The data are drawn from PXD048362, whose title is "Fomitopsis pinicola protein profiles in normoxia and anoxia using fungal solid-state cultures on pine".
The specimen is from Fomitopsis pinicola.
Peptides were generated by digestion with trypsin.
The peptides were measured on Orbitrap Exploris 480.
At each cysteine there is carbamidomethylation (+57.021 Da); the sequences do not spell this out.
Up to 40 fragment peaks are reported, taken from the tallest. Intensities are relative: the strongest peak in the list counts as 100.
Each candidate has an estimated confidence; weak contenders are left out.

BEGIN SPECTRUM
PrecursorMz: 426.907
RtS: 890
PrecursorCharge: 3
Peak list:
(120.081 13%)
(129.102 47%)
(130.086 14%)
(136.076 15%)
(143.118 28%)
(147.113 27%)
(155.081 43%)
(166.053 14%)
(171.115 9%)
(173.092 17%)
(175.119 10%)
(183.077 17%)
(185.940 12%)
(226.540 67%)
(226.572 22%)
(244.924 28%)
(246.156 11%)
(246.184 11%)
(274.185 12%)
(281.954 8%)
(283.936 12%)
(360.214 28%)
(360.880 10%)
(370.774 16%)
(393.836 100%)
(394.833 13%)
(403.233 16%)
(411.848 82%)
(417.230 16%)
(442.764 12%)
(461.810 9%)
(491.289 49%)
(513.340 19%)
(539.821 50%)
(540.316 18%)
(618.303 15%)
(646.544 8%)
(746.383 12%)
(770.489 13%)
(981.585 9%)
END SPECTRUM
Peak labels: y1 147.113 | y2 246.184 | y5 513.340 | y7 770.489 | y8++ 442.764 | y9 981.585 | y9++ 491.289 | y10++ 539.821 | y10+++ 360.214 | y1-H2O 129.102 | y1-NH3 130.086 | b2-H2O 183.077 | a2 173.092
Candidates:
#1 EAPPNEKPAVVK, 99%
Calculated mass: 1277.6980 Da | Share of listed intensity explained: 34% | Measured neutral mass: 1277.699 Da